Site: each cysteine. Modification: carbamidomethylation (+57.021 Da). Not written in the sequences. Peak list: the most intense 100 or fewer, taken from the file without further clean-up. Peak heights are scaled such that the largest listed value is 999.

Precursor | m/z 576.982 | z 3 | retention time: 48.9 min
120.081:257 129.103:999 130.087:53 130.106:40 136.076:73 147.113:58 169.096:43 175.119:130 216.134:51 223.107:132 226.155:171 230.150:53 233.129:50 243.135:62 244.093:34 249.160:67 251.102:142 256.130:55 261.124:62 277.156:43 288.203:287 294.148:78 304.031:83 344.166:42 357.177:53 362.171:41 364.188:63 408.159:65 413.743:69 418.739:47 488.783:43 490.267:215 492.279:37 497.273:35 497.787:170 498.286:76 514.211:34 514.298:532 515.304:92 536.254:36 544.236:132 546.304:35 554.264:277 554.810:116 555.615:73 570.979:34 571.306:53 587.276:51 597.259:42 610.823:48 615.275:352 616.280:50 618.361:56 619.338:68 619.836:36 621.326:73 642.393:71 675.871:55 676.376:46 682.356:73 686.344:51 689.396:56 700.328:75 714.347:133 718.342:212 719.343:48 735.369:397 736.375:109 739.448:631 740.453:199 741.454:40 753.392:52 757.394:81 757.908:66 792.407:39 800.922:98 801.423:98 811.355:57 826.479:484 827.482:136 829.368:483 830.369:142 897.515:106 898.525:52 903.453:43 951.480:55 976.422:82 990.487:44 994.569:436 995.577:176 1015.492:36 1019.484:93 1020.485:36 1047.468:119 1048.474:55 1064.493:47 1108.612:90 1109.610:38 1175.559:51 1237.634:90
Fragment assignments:
739.448 → y6+
514.298 → y4+
826.479 → y7+
994.569 → y9+
735.369 → b6+
288.203 → y2+
718.342 → b6-NH3+
740.453 → y6+ M+1
995.577 → y9+ M+1
226.155 → internal PK
497.787 → y9++
251.102 → internal SY
827.482 → y7+ M+1
223.107 → internal SY-CO
175.119 → y1+
554.810 → y10++
736.375 → b6+ M+1
897.515 → y8+
800.922 → y14++
801.423 → y14++ M+1
515.304 → y4+ M+1
1108.612 → y10+
498.286 → y9++ M+1
136.076 → imm. Y
621.326 → b5+
642.393 → y5+
413.743 → y7++
249.160 → internal YL-CO
364.188 → internal SYL
243.135 → internal LE
675.871 → y12++
256.130 → internal PAS
571.306 → precursor-NH3+++
357.177 → internal LEN
898.525 → y8+ M+1
216.134 → b2+
719.343 → b6-NH3+ M+1
610.823 → y11-NH3++
676.376 → y12++ M+1
990.487 → b9+
169.096 → internal PA
488.783 → y9-H2O++
277.156 → internal YL
903.453 → b8+
362.171 → b3-NH3+
741.454 → y6+ M+2
792.407 → y14-NH3++
1109.610 → y10+ M+1
492.279 → b4+
497.273 → y4-NH3+
570.979 → precursor-H2O+++
244.093 → internal EN
Peptide: KSYLENPASPKPELR - confident
Mods: none | Chemical formula: C77H125N21O24 | Calculated monoisotopic mass: 1727.9206 Da | Bonds covered: 13 of 14 | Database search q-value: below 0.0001 | Protein: Biotin sulfoxide reductase (bisC, A0AAI8MPH3) | Precursor neutral mass: 1727.924 Da | Order not shown by the fragments: P12-E13
Probably mixed in: EREEAVDFAKPYM(+15.99)K, 3+, precursor 576.95. Ions: y1+ 147.113, y2+ 294.148, b4+ 544.236, y4+ 554.264, b5+ 615.275, y5+ 682.356, b6+ 714.347, y6+ 753.392, b7+ 829.368, y8+ 1015.492, b9+ 1047.468

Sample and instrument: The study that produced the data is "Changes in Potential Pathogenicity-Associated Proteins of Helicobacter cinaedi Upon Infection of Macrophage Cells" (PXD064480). In terms of species, the sample is from Helicobacter cinaedi CCUG 18818 = ATCC BAA-847. Sample details: strain: ATCC BAA-847. Enzymatic digestion was performed using trypsin. Which instrument? Q Exactive HF.